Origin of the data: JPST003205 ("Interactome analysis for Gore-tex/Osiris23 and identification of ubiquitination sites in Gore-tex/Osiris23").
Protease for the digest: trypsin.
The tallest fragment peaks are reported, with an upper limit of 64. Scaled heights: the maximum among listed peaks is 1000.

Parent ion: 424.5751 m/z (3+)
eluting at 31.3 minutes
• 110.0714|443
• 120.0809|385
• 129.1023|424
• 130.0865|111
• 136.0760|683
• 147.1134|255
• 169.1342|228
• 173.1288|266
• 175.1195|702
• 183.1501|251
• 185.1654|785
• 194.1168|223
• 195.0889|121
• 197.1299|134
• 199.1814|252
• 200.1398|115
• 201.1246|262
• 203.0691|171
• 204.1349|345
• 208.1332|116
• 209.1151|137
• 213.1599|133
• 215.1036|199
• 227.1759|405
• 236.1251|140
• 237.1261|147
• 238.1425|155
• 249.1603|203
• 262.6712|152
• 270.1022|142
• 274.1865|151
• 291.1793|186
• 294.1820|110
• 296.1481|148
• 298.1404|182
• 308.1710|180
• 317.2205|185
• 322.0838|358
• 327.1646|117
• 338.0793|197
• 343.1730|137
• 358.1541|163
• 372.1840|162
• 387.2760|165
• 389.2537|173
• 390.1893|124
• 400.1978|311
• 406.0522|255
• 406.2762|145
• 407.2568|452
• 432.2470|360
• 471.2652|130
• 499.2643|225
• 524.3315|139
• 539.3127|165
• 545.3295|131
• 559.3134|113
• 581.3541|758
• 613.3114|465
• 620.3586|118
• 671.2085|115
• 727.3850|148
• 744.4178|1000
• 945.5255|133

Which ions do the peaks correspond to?
175.1195 is y1 +R, 274.1865 is y2 +V, 387.2760 is y3 +I, 524.3315 is y4 +H, 262.6712 is y4^2, 581.3541 is y5 +G, 291.1793 is y5^2, 744.4178 is y6 +Y, 213.1599 is b2 +LV, 727.3850 is y6-NH3, 185.1654 is a2, 308.1710 is internal GHI, 358.1541 is internal YGH, 110.0714 is imm(H), 136.0760 is imm(Y)

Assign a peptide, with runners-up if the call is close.
LVDSLYGHIVR (99%)

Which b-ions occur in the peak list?
b2.

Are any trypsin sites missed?
Zero missed sites.

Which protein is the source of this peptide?
Protein penguin (peng, O61345), residues 236 to 246.